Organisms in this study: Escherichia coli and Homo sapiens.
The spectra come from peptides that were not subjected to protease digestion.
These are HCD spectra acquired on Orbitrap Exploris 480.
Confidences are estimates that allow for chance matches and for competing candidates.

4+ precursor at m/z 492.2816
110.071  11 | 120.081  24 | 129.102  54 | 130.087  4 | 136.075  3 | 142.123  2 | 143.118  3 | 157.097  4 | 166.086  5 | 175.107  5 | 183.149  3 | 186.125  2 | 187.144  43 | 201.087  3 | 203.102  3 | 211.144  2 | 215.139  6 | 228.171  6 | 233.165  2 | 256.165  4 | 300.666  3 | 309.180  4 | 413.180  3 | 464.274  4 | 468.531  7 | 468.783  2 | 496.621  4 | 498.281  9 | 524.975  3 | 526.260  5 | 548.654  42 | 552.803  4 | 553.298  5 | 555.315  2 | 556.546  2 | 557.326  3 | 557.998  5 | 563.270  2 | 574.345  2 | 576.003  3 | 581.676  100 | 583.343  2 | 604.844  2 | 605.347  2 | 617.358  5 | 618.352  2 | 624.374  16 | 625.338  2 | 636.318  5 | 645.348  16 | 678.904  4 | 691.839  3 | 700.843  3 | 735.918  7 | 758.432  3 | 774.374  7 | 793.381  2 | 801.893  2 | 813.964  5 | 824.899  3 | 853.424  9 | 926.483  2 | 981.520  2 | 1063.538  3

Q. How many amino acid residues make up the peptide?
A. It contains 18 residues.

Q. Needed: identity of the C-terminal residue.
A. Alanine, A.

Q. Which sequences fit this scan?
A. GRIGNFIVKKPMVLGHEA, 0.99

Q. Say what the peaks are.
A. F immonium (120.081), b6 (645.348), H immonium (110.071), y8 (853.424), b5 (498.281), y5 (526.260), y4 (413.180), b7 (758.432), y2-H2O (201.087), y6 (625.338), y11++ iso1 (605.347), y9 (981.520), y11++ (604.844), y10++ (555.315), b16+++ (583.343)